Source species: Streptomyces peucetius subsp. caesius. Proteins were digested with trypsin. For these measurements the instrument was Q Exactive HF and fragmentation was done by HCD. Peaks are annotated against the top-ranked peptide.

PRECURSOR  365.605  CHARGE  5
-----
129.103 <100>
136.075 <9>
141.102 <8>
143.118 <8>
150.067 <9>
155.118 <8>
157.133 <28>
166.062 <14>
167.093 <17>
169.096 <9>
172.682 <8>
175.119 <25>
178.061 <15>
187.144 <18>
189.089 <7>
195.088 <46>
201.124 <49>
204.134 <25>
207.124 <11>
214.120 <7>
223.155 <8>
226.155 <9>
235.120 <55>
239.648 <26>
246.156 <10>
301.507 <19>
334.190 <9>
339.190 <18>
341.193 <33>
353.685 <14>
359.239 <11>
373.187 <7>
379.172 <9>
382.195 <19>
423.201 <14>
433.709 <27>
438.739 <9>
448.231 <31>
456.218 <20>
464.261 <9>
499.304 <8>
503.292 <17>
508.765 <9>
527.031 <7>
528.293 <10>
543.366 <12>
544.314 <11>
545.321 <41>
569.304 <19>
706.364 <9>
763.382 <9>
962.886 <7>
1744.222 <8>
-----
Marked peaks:
y2: 204.134
y3: 341.193
y4: 456.218
y5: 569.304
y6: 706.364
y6(2+): 353.685
y7: 763.382
y7(2+): 382.195
y8(2+): 438.739
b4: 464.261
b6(2+): 339.190
y1-H2O: 129.103
y7-H2O(2+): 373.187
y10-H2O(2+): 508.765
b5-H2O: 545.321
int(PHV): 334.190
int(GHID): 423.201
int(PHVN): 448.231
Candidates, best first:
1. TKPHVNIGTIGHIDHGK, 0.99
Calculated monoisotopic mass: 1822.9802 Da | Matched intensity: 42% | Bond coverage: 9 of 16 | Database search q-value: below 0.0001 | Organism: Streptomyces peucetius | Observed mass: 1822.989 Da | Stretches of unproven order: T1-H4, V5-N6, I7-T9, G16-K17